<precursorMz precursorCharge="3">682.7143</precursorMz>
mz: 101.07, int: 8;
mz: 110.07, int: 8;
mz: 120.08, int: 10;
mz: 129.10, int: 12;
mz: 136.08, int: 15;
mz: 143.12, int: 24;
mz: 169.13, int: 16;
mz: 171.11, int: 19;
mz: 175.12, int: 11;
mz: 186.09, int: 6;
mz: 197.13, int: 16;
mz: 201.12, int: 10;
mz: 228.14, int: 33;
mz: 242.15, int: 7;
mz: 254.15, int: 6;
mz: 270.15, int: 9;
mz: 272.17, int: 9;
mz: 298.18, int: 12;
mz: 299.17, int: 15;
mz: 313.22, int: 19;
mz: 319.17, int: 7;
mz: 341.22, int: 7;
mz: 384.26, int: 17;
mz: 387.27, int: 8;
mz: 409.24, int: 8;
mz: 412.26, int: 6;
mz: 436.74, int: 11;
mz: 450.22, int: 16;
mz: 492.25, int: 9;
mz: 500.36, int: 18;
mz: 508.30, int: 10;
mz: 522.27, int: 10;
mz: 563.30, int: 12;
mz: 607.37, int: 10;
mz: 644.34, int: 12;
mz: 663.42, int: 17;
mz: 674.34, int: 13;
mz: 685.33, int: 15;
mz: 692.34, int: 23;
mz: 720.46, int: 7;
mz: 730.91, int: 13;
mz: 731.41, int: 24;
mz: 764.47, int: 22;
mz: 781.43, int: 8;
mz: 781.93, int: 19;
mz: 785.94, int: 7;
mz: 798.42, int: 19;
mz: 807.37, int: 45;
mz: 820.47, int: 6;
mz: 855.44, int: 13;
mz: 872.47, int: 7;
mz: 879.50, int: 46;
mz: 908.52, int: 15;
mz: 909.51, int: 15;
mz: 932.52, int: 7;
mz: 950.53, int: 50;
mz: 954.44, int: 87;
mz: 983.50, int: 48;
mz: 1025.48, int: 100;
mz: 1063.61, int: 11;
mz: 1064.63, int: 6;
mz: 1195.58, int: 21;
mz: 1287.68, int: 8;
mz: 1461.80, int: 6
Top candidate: VGDHLYLGQIADTYLVLR [probable]
Modified residues: none; Elemental formula: C94H148N24O27; Explained intensity: 33%; Protein: DNA mismatch repair protein MutL (mutL, Q72ET5); Organism: Nitratidesulfovibrio vulgaris; Measured neutral mass: 2045.121 Da; Order not shown by the fragments: V1-L5, V16-L17
Labelled peaks: y1 175.12; y3 387.27; y4 500.36; y5 663.42; y6 764.47; y7 879.50; y8 950.53; y9 1063.61; b5 522.27; b6 685.33; b7 798.42; b8 855.44; b9 983.50; b9++ 492.25; y8-H2O 932.52; a2 129.10; int(LGQ) 299.17; Q immonium 101.07; H immonium 110.07; Y immonium 136.08
Further peaks fit a co-eluting peptide: GLGLAFDEIMSGR (2+, m/z 683.35): b2 171.11; b3 228.14; y3 319.17; b4 341.22; b5 412.26; y4 450.22; y5 563.30; y7 807.37; y8 954.44; y9 1025.48; y11 1195.58

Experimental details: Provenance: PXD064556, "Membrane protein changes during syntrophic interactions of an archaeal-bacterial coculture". Organisms in this study: Nitratidesulfovibrio vulgaris str. Hildenborough and Methanococcus maripaludis S2. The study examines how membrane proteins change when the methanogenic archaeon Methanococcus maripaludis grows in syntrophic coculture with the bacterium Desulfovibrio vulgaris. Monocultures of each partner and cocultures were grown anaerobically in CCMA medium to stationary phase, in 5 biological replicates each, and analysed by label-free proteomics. Recorded for this sample: material: whole cells; medium: CCMA medium, anaerobic, 37 °C; time: stationary phase. The peptides come from proteins digested with trypsin. Instrument: Orbitrap Exploris 480 (fragmentation by HCD).